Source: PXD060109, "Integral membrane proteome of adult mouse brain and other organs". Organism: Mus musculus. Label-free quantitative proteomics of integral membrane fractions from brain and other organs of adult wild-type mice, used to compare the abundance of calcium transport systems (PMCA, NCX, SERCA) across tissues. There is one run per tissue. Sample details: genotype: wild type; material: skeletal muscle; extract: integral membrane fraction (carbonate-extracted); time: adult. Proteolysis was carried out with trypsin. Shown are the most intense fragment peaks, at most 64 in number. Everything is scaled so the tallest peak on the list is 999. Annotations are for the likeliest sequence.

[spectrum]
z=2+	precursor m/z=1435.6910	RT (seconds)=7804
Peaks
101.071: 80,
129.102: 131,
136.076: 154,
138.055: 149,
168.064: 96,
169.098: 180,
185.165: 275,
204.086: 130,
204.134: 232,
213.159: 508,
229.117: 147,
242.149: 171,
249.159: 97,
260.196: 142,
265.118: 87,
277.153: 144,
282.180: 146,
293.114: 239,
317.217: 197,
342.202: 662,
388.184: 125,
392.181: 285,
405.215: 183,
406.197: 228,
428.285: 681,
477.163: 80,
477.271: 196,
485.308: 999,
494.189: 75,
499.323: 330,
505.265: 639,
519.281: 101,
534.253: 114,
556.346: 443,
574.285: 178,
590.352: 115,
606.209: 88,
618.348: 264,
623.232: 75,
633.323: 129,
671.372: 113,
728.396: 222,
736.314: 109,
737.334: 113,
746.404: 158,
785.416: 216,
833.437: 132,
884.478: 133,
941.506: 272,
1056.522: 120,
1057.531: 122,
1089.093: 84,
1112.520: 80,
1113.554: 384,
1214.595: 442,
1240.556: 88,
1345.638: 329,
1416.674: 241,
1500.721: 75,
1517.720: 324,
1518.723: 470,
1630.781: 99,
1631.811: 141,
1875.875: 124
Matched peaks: 485.31 y4+ | 342.20 b3+ | 505.27 b4+ | 213.16 b2+ | 1518.72 y15+ M+1 | 556.35 y5+ | 1214.60 y12+ | 1113.55 y11+ | 1345.64 y13+ | 1517.72 y15+ | 392.18 internal VEY | 185.17 a2+ | 941.51 y9+ | 618.35 b5+ | 1416.67 y14+ | 293.11 internal EY | 204.13 y1+ | 406.20 internal EYL | 728.40 b6-H2O+ | 785.42 y7+ | 317.22 y2+ | 477.27 a4+ | 405.22 internal YLQ | 169.10 internal AP | 242.15 internal LQ | 746.40 b6+ | 136.08 imm Y | 229.12 internal VE | 282.18 internal PAL | 277.15 internal YL | 884.48 y8+ | 833.44 b7+ | 388.18 internal EYL-H2O | 1057.53 y10+ M+1 | 1056.52 y10+ | 590.35 a5+ | 534.25 internal EYLQ | 671.37 y6+ | 249.16 internal YL-CO | 1240.56 b10+ | 265.12 internal EY-CO | 101.07 imm Q | 494.19 internal QSYD
Ranked matches:
  IVEYLQSYDEITAMTGDGVNDAPALK[Carbamidomethyl] (uncertain)
  IVEYLQSYDEITAMTGDGVND[Carbamidomethyl]APALK (outside chance)
The fragments leave the site open.